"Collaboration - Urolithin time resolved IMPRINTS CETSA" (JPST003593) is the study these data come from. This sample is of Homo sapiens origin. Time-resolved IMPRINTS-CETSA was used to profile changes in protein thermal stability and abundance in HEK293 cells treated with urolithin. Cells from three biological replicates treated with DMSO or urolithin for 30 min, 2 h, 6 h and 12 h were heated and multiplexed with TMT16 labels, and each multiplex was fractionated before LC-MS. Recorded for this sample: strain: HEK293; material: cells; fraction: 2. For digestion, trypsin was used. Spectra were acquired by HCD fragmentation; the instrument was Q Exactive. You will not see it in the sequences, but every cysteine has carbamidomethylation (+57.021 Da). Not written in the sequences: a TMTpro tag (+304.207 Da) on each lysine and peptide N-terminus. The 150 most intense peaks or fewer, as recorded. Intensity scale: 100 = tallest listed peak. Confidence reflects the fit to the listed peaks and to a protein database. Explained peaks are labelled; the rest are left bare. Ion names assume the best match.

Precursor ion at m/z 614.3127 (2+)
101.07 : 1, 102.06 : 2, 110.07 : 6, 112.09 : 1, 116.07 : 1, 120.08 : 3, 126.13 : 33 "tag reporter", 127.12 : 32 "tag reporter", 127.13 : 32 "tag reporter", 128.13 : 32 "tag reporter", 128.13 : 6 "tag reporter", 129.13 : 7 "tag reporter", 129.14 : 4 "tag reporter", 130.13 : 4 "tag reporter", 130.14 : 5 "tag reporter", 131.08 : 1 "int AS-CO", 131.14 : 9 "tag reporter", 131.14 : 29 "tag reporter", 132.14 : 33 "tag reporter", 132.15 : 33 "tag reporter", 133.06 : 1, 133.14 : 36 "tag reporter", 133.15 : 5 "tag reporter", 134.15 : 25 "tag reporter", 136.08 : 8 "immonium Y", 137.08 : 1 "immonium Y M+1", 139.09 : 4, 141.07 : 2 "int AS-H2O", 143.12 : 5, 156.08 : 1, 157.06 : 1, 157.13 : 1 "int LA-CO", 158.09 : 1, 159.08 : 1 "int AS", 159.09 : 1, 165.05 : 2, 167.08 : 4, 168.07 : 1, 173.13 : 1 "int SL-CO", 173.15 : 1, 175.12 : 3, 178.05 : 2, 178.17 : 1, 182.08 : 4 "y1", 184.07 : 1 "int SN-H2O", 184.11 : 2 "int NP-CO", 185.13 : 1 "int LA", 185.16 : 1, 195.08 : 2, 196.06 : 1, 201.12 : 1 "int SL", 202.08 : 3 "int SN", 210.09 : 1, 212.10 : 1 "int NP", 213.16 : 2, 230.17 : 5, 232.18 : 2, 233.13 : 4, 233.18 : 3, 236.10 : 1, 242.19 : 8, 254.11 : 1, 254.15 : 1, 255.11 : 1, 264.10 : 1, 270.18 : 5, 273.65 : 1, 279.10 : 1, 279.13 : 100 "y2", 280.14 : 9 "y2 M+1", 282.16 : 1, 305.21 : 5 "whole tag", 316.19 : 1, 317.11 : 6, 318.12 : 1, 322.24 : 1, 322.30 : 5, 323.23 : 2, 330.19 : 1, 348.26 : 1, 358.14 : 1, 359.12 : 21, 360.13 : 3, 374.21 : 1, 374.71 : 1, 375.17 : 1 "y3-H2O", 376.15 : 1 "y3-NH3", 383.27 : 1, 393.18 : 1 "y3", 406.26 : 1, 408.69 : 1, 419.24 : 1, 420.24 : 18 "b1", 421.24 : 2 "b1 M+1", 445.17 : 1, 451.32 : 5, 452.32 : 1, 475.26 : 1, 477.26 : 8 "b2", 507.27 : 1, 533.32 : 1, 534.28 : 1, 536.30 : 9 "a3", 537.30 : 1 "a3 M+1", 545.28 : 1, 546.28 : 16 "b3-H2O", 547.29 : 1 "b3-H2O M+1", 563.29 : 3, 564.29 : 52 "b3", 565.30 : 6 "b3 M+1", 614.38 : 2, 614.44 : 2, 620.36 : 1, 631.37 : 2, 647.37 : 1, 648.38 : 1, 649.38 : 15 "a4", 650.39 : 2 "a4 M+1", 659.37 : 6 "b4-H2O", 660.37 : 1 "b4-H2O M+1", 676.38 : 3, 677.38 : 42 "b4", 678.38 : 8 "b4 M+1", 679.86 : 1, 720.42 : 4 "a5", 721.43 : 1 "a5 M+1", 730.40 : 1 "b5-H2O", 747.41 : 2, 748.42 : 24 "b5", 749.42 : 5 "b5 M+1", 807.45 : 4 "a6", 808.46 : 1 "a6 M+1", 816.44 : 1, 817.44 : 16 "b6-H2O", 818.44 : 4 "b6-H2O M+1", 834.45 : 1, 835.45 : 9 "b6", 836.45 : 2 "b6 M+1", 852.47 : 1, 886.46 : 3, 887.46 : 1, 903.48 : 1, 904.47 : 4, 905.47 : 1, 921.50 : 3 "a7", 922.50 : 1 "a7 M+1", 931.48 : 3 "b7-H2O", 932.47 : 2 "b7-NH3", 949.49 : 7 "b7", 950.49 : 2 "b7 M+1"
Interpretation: DGSLASNPY
P(correct): 99%
Close rivals: none in contention
PTMs: only the fixed ones
Formula: C47[13C]7H83N11[15N]2O19
Calculated mass: 1226.6104 Da
Precursor error: +0.4 ppm
Explained intensity: 81%
Backbone bonds with an ion: 8 of 8
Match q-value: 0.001
Source protein: Ubiquitin-associated protein 2-like (UBAP2L, Q14157)
Protein positions: 850-858
Species: Homo sapiens
Observed mass: 1226.611 Da
Cleavage: one end was not made by the enzyme
Order not shown by the fragments: none